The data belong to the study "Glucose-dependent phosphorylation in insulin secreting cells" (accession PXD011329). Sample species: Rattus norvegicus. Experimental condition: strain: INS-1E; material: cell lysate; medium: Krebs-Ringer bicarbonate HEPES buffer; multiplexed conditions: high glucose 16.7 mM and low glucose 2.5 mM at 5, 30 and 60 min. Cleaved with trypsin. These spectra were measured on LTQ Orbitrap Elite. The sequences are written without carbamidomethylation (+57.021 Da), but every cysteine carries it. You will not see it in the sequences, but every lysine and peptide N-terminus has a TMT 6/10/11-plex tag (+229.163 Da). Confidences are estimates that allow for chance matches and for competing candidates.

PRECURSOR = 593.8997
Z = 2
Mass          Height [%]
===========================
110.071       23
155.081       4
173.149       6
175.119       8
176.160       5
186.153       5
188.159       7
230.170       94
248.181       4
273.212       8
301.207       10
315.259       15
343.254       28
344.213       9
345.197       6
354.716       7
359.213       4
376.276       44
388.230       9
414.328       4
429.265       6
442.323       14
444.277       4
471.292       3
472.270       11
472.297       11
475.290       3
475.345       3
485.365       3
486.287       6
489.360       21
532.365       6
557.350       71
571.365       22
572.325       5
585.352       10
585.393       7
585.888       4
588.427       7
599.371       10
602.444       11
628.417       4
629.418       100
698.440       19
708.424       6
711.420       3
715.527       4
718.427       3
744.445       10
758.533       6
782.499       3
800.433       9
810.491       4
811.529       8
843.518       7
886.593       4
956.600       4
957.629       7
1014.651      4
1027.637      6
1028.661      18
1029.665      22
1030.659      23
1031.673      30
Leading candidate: AQGIVLK (confidence 0.99)
PTMs: only the fixed ones
Calculated mass: 1185.7851 Da
Precursor error: -0.2 ppm
Intensity explained: 29%
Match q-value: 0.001
Order not fixed by the main ion series: none
Peak assignments: {"230.17": "whole tag", "273.21": "a1", "301.21": "b1", "376.28": "y1", "429.27": "b2", "486.29": "b3", "489.36": "y2", "588.43": "y3", "599.37": "b4", "698.44": "b5", "758.53": "y5", "811.53": "b6", "886.59": "y6"}